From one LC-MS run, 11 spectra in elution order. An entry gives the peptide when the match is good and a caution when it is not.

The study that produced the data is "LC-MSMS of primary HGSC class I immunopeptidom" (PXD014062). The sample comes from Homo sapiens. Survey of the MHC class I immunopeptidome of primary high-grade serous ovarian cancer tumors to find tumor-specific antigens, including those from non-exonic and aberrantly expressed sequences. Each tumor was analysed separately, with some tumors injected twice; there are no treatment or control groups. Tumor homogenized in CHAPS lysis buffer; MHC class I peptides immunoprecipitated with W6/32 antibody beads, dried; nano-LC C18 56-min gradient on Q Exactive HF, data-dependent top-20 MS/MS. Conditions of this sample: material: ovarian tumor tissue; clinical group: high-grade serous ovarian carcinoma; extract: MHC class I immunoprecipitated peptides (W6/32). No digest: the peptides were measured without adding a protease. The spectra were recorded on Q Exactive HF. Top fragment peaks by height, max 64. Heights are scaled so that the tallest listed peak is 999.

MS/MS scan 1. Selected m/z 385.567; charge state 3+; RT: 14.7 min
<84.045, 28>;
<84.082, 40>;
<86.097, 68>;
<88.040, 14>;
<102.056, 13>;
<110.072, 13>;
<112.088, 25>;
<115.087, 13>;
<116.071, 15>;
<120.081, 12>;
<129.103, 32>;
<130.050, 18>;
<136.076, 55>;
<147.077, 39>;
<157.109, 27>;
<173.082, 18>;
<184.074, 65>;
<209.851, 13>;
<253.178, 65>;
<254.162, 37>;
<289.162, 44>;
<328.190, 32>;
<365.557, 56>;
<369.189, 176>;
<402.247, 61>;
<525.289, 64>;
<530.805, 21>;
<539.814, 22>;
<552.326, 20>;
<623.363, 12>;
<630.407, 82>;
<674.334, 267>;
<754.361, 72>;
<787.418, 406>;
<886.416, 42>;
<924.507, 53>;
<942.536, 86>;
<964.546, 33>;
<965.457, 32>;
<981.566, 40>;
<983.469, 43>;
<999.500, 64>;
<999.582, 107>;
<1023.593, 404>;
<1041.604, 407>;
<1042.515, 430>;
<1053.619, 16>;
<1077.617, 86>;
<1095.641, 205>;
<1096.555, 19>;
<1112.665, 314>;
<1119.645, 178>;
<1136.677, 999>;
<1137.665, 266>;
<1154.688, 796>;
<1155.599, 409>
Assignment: RPRDRSRVI (0.90)
Bonds covered: 3 of 8; Protein's organism: Homo sapiens; Neutral mass: 1153.679 Da; Order not fixed by the main ion series: R1-P2, R3-D4, R5-V8
Labelled peaks: {"630.407": "y5", "254.162": "b2", "525.289": "b4", "1023.593": "b8", "981.566": "y8-NH3", "1154.688": "parent", "86.097": "imm(L/I)", "88.040": "imm(D)", "112.088": "imm(R-NH3)"}
Another precursor seems to contribute: RPDNRDNRL (3+), giving b3 369.189, y3 402.247, b6 754.361, y6 787.418, y8 999.500

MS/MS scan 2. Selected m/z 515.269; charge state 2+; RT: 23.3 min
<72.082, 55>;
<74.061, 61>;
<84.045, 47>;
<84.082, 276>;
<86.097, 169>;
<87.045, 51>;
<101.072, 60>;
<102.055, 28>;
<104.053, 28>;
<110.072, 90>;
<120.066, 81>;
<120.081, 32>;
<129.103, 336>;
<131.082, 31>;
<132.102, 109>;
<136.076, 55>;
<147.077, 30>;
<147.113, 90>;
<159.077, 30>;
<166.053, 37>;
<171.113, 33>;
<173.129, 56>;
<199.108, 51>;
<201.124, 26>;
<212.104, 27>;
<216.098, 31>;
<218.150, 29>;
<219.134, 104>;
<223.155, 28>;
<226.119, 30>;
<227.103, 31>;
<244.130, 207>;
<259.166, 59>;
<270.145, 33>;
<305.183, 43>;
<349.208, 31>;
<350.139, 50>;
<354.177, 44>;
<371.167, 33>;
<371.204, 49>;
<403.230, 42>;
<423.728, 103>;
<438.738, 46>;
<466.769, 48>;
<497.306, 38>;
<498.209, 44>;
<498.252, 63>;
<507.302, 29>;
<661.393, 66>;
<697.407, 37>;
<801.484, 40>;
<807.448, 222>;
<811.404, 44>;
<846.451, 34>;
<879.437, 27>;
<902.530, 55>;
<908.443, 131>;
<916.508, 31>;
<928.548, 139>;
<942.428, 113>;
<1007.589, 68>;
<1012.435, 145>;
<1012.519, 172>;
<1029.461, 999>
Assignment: KQNPNTQSL (0.90)
Bonds covered: 3 of 8; Neutral mass: 1028.523 Da; Order not fixed by the main ion series: K1-N3, P4-Q7
Labelled peaks: {"132.102": "y1", "219.134": "y2", "371.204": "b3", "811.404": "b7", "201.124": "y2-H2O", "354.177": "b3-NH3", "226.119": "b4-NH3++", "74.061": "imm(T)", "84.045": "imm(Q-NH3)", "84.082": "imm(K-NH3)", "86.097": "imm(L/I)", "101.072": "imm(Q)"}

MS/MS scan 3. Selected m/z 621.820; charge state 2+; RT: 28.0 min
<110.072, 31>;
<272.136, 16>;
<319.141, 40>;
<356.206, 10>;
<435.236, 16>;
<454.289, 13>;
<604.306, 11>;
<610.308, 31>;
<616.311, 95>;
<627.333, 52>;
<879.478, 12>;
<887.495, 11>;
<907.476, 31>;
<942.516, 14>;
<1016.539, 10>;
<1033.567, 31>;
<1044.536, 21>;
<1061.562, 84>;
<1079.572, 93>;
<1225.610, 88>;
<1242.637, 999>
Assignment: AQRRDPSIHY (0.90)
Bonds covered: 4 of 9; Protein's organism: Homo sapiens; Neutral mass: 1241.625 Da; Order not fixed by the main ion series: A1-R3, R4-D5, P6-I8
Labelled peaks: {"319.141": "y2", "616.311": "y5", "356.206": "b3", "627.333": "b5", "1061.562": "b9", "610.308": "b5-NH3", "907.476": "b8-NH3", "1044.536": "b9-NH3", "1033.567": "a9", "1242.637": "parent", "435.236": "int. PSIH", "110.072": "imm(H)"}

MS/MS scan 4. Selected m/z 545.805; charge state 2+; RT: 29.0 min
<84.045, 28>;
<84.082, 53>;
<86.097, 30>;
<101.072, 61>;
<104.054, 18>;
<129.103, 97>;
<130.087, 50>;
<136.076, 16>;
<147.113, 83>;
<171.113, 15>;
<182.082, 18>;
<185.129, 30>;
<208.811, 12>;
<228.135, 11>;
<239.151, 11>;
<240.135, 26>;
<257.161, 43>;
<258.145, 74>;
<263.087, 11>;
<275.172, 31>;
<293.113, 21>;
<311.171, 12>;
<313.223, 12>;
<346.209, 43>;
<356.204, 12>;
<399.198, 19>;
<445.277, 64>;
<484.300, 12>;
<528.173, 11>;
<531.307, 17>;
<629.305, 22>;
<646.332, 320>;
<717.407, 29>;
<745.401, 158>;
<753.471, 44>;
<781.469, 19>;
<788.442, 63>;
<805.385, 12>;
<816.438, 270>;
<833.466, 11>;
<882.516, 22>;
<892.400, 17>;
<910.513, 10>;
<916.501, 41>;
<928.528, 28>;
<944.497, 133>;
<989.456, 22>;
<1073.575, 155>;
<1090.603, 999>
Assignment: RVFQDVAQK (0.99)
Bonds covered: 5 of 8; Neutral mass: 1089.595 Da; Order not fixed by the main ion series: R1-Q4
Labelled peaks: {"147.113": "y1", "275.172": "y2", "346.209": "y3", "445.277": "y4", "531.307": "b4", "646.332": "b5", "745.401": "b6", "816.438": "b7", "944.497": "b8", "129.103": "y1-H2O", "130.087": "y1-NH3", "257.161": "y2-H2O", "258.145": "y2-NH3", "239.151": "b2-NH3", "629.305": "b5-NH3", "717.407": "a6", "788.442": "a7", "916.501": "a8", "1090.603": "parent", "84.045": "imm(Q-NH3)", "84.082": "imm(K-NH3)", "101.072": "imm(Q)"}

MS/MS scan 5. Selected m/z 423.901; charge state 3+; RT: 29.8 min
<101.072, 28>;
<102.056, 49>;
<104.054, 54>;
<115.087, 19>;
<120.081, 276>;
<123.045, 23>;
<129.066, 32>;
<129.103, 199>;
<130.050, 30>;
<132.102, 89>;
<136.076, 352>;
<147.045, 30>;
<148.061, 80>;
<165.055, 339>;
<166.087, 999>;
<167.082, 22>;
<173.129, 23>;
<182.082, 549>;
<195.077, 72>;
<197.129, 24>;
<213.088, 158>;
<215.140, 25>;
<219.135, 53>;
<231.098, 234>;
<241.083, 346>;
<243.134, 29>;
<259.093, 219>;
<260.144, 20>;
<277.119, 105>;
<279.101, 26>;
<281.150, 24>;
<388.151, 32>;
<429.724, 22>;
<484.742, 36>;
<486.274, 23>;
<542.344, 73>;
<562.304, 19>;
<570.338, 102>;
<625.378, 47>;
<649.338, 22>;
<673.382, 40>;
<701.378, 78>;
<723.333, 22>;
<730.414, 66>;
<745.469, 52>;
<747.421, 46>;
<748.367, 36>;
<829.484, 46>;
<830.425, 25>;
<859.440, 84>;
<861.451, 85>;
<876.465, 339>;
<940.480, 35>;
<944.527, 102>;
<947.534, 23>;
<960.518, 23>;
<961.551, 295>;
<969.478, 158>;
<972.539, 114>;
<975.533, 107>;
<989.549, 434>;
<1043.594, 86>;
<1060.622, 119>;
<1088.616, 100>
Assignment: KMKKSSGEIVY (0.99)
Bonds covered: 5 of 10; Protein's organism: Homo sapiens; Neutral mass: 1268.681 Da; Order not fixed by the main ion series: K1-M2, K3-G7
Labelled peaks: {"182.082": "y1", "281.150": "y2", "260.144": "b2", "747.421": "b7", "876.465": "b8", "989.549": "b9", "1088.616": "b10", "859.440": "b8-NH3", "486.274": "b9-H2O++", "961.551": "a9", "1060.622": "a10", "102.056": "imm(E)", "104.054": "imm(M)", "136.076": "imm(Y)"}

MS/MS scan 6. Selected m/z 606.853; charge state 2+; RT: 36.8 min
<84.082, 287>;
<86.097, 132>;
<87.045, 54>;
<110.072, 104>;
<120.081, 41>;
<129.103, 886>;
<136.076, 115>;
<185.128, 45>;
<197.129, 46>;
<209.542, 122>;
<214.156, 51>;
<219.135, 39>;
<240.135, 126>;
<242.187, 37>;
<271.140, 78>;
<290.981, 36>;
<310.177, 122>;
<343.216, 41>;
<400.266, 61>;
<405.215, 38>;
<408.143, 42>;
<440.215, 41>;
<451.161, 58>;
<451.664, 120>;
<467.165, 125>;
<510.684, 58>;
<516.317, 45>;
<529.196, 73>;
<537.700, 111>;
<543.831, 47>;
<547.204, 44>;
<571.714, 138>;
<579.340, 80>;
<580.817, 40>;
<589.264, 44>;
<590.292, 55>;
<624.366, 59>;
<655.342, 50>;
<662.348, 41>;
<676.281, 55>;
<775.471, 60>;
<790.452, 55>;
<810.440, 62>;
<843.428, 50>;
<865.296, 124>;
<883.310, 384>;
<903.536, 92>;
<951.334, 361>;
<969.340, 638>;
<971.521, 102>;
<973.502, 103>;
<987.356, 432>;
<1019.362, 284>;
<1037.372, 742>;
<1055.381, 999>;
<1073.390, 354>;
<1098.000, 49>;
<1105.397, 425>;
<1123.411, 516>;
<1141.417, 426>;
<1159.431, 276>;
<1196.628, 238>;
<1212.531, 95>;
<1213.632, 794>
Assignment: KIKEYIQKY (0.90)
Bonds covered: 5 of 8; Protein's organism: Homo sapiens; Neutral mass: 1211.691 Da; Order not fixed by the main ion series: K1-I2, E4-I6
Labelled peaks: {"310.177": "y2", "843.428": "y6", "971.521": "y7", "242.187": "b2", "775.471": "b6", "903.536": "b7", "516.317": "b8++", "84.082": "imm(K-NH3)", "86.097": "imm(L/I)", "136.076": "imm(Y)"}

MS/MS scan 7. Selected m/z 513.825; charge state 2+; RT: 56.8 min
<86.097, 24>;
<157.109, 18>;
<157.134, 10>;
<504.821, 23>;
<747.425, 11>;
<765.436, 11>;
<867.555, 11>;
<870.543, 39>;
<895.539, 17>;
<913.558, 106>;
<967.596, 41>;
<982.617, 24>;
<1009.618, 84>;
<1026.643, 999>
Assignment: RPGLRTTIL (0.90)
Bonds covered: 2 of 8; Protein's organism: Homo sapiens; Neutral mass: 1025.635 Da; Order not fixed by the main ion series: P2-I8
Labelled peaks: {"870.543": "y8", "895.539": "b8", "765.436": "b7-NH3", "867.555": "a8", "504.821": "parent-H2O++", "1026.643": "parent", "86.097": "imm(L/I)"}

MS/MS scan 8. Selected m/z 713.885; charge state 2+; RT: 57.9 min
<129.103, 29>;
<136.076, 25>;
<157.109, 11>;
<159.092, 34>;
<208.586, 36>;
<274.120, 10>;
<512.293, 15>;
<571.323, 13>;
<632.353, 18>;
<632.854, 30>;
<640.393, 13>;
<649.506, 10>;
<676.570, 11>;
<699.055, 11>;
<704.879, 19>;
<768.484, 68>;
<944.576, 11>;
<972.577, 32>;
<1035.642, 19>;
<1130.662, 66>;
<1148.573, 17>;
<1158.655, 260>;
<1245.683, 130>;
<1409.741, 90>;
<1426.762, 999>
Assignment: RQINKKGFWSY (0.99)
Bonds covered: 6 of 10; Protein's organism: Homo sapiens; Neutral mass: 1425.755 Da; Order not fixed by the main ion series: R1-N4, G7-F8
Labelled peaks: {"512.293": "b4", "640.393": "b5", "768.484": "b6", "972.577": "b8", "1158.655": "b9", "1245.683": "b10", "571.323": "b9-NH3++", "944.576": "a8", "1130.662": "a9", "704.879": "parent-H2O++", "1426.762": "parent", "136.076": "imm(Y)", "159.092": "imm(W)"}

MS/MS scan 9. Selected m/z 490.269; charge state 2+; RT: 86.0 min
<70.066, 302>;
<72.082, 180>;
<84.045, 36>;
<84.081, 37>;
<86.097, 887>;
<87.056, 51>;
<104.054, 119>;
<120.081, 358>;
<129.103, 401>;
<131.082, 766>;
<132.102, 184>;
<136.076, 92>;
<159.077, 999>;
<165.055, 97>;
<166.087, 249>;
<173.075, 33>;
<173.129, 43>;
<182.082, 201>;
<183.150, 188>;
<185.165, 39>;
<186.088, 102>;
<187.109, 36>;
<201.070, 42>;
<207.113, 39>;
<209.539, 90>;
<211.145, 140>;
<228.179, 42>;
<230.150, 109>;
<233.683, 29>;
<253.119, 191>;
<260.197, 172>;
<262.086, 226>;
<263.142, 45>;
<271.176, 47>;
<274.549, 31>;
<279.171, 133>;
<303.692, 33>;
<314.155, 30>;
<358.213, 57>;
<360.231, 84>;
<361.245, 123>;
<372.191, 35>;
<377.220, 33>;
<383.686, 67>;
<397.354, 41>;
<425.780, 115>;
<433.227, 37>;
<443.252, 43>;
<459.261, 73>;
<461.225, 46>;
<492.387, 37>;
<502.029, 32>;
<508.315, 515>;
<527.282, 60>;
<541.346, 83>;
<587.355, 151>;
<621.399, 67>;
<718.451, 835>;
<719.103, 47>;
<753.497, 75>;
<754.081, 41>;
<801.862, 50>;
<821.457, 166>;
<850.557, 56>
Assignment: SACPIFTKI (0.99)
Bonds covered: 7 of 8; Protein's organism: Homo sapiens; Neutral mass: 978.523 Da; Order not fixed by the main ion series: S1-A2
Labelled peaks: {"132.102": "y1", "260.197": "y2", "361.245": "y3", "508.315": "y4", "621.399": "y5", "718.451": "y6", "821.457": "y7", "159.077": "b2", "262.086": "b3", "131.082": "a2", "173.075": "int. CP-CO", "183.150": "int. PI-CO", "201.070": "int. CP", "211.145": "int. PI", "230.150": "int. TK", "314.155": "int. CPI", "358.213": "int. PIF", "377.220": "int. FTK", "459.261": "int. PIFT", "461.225": "int. CPIF", "587.355": "int. PIFTK", "70.066": "imm(P)", "84.081": "imm(K-NH3)", "86.097": "imm(L/I)", "120.081": "imm(F)"}

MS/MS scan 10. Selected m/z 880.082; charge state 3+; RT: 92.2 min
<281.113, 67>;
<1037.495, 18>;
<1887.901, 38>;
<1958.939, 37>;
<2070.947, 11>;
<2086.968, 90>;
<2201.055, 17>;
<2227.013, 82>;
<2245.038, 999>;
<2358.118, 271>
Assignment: SAPVIFDRSREEIEEEANGDIFD (0.60); alternatively something else (0.40)
Neutral mass: 2637.224 Da
Labelled peaks: {"281.113": "y2", "1887.901": "b16", "1958.939": "b17", "2245.038": "b20", "2358.118": "b21", "2227.013": "b20-H2O"}

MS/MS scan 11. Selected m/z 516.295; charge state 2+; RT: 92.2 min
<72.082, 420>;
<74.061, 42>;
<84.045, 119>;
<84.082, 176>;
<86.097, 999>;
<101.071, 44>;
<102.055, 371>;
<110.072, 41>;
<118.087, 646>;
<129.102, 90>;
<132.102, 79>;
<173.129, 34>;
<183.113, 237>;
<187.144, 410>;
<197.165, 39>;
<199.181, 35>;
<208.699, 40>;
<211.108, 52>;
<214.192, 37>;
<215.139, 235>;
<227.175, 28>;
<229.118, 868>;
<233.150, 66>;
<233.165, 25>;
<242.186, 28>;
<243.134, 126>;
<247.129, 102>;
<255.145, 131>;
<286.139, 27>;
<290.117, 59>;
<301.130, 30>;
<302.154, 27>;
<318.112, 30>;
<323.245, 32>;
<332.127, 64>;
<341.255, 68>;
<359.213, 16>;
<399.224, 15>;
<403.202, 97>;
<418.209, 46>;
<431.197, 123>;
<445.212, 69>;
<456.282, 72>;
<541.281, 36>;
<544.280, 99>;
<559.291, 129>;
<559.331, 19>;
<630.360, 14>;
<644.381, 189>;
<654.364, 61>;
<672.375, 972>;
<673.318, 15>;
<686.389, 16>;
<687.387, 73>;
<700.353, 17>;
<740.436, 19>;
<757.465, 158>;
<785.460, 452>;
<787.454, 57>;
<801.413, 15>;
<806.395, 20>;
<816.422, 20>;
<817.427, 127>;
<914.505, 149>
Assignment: KLVDCIIEV (0.99)
Bonds covered: 7 of 8; Protein's organism: Homo sapiens; Neutral mass: 1030.575 Da; Order not fixed by the main ion series: K1-L2
Labelled peaks: {"118.087": "y1", "247.129": "y2", "242.186": "b2", "341.255": "b3", "456.282": "b4", "559.291": "b5", "672.375": "b6", "785.460": "b7", "914.505": "b8", "229.118": "y2-H2O", "673.318": "y6-H2O", "323.245": "b3-H2O", "541.281": "b5-H2O", "654.364": "b6-H2O", "214.192": "a2", "644.381": "a6", "757.465": "a7", "199.181": "int. II-CO", "215.139": "int. IE-CO", "227.175": "int. II", "243.134": "int. IE", "318.112": "int. VDC", "332.127": "int. DCI", "431.197": "int. LVDC", "445.212": "int. DCII", "72.082": "imm(V)", "84.045": "imm(E-H2O)", "84.082": "imm(K-NH3)", "86.097": "imm(L/I)", "102.055": "imm(E)"}